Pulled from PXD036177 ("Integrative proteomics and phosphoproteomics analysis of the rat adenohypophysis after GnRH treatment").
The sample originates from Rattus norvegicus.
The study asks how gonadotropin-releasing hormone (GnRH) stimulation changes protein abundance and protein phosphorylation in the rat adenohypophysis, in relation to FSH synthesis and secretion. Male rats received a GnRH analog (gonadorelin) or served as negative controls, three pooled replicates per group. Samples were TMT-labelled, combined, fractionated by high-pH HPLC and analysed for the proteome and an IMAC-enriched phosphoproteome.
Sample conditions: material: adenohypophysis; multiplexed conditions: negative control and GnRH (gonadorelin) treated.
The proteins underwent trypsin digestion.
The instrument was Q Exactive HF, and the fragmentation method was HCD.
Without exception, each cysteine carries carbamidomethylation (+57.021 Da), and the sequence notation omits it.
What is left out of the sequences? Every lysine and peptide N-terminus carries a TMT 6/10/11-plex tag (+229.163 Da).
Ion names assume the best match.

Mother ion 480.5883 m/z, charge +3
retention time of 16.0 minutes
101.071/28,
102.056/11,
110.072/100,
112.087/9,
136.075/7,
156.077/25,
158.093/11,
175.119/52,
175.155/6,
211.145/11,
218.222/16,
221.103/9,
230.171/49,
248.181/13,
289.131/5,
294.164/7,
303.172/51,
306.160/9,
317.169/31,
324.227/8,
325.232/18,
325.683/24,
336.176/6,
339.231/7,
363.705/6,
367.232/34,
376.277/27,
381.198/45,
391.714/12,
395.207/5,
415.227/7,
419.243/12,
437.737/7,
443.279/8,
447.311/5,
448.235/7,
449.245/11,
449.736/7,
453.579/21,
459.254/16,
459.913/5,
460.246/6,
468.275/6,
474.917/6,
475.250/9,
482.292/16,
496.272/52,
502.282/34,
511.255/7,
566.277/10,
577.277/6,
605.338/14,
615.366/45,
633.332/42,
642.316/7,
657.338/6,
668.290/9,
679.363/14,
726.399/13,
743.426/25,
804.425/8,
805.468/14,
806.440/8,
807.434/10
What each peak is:
| m/z | ion |
|---|---|
| 101.071 | imm Q |
| 102.056 | imm E |
| 110.072 | imm H |
| 112.087 | imm R-NH3 |
| 158.093 | y1-NH3 |
| 175.119 | y1 |
| 230.171 | intact tag |
| 289.131 | y2-NH3 |
| 306.160 | y2 |
| 317.169 | b3 2+ |
| 339.231 | a1 |
| 367.232 | b1 |
| 381.198 | b4 2+ |
| 419.243 | y3 |
| 437.737 | b5 2+ |
| 459.254 | p-CH4SO 3+ |
| 468.275 | a2 |
| 474.917 | p-NH3 3+ |
| 475.250 | p-NH3 3+ M+1 |
| 496.272 | b2 |
| 502.282 | y4-CH4SO |
| 511.255 | b6 2+ |
| 566.277 | y4 |
| 605.338 | a3 |
| 615.366 | y5-CH4SO |
| 633.332 | b3 |
| 679.363 | y5 |
| 743.426 | y6-CH4SO |
Match: HEHQLM[Oxidation]LMR
Estimated confidence: 99%
Modifications: oxidation on M6
Monoisotopic mass: 1438.7376 Da
Mass error: +3.8 ppm
Share of listed intensity explained: 62%
Cleavages seen: 8 of 8
Measured neutral mass: 1438.743 Da
Order not shown by the fragments: none